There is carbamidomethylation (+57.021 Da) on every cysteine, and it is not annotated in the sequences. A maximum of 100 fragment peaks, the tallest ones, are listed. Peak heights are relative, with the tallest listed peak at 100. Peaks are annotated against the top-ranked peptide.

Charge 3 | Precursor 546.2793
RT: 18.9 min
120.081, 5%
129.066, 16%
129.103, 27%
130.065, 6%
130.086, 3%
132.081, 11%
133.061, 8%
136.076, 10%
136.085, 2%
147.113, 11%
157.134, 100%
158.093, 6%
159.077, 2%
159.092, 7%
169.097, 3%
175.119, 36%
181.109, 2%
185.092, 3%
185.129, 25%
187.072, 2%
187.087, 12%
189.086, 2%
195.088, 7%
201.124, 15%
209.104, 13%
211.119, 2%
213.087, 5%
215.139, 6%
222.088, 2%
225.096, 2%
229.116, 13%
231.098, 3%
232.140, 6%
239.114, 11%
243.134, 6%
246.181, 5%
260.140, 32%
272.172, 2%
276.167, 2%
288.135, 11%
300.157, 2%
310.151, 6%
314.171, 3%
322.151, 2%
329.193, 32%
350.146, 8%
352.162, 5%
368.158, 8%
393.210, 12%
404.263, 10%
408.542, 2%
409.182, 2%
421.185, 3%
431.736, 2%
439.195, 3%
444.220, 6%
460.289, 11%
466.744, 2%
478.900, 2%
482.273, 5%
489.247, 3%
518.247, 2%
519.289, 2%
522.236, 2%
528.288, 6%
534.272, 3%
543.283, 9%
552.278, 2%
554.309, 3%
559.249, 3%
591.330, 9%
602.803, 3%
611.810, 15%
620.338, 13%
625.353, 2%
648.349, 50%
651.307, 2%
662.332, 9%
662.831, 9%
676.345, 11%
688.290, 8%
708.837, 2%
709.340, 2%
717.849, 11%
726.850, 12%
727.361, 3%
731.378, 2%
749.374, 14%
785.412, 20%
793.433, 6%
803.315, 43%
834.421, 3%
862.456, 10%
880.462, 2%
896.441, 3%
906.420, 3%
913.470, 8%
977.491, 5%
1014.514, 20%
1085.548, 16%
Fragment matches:
157.134: a2
158.093: y1-NH3
175.119: y1
181.109: HA-CO internal
185.129: b2
195.088: HG internal
209.104: HA internal
211.119: TH-CO internal
213.087: ET-H2O internal
215.139: IE-CO internal
231.098: ET internal
239.114: TH internal
243.134: IE internal
310.151: THA internal
314.171: b3
350.146: ETH-H2O internal
368.158: ETH internal
393.210: y7^2+
439.195: ETHA internal
460.289: y4
534.272: b5-H2O
543.283: y10^2+
552.278: b5
591.330: y5
602.803: y11-H2O^2+
611.810: y11^2+
648.349: y6
662.332: y12^2+
662.831: y12^2+ M+1
717.849: y13-H2O^2+
726.850: y13^2+
785.412: y7
834.421: b8-H2O
896.441: y8-NH3
913.470: y8
1014.514: y9
1085.548: y10
Best hit: AIETHATQHGMSVVR
Confidence: near certain
Share of listed intensity explained: 52% | Source protein: Methionine aminopeptidase (map, Q1CWM6) | Position in protein: 232-246 | Protein's organism: Myxococcus xanthus

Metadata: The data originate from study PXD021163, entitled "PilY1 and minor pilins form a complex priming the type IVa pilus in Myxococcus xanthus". The sample originates from Myxococcus xanthus DK 1622. Recorded for this sample: strain: DK1622 derivative. The peptides come from proteins digested with trypsin. Instrument: Q Exactive.